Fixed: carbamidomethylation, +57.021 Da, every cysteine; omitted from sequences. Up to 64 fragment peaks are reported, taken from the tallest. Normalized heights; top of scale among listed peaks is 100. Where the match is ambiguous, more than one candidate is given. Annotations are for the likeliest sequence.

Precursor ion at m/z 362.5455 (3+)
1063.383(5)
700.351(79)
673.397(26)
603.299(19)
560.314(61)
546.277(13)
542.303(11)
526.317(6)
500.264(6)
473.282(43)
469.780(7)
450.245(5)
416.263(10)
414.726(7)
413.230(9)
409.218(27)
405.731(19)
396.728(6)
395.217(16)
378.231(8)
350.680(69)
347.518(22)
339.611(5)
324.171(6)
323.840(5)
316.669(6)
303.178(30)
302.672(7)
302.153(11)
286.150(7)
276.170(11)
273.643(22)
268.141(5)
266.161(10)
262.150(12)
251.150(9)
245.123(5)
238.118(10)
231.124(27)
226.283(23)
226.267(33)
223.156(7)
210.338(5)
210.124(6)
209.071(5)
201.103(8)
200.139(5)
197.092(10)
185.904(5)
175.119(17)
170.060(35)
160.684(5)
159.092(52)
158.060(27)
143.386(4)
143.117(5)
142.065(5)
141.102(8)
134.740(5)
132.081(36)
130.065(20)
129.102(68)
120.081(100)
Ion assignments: {"y1": 175.119, "y2": 303.178, "y3": 416.263, "y4": 473.282, "y5": 560.314, "y6": 673.397, "y7²⁺": 405.731, "y8²⁺": 469.780, "b2": 276.170, "b3": 413.230, "b4": 526.317, "y2-NH3": 286.150, "y5-H2O": 542.303, "y7-H2O²⁺": 396.728, "b3-H2O": 395.217, "immonium F": 120.081}
Top hit: FKHLSGLQR (0.99)
Share of listed intensity explained: 33%; Cleavages seen: 8 of 8; Precursor neutral mass: 1084.615 Da; Order taken from the database: none

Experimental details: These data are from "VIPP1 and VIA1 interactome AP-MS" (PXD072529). The study covers Synechocystis sp. PCC 6803 and Chlamydomonas reinhardtii. Proteolysis: trypsin. These are HCD spectra.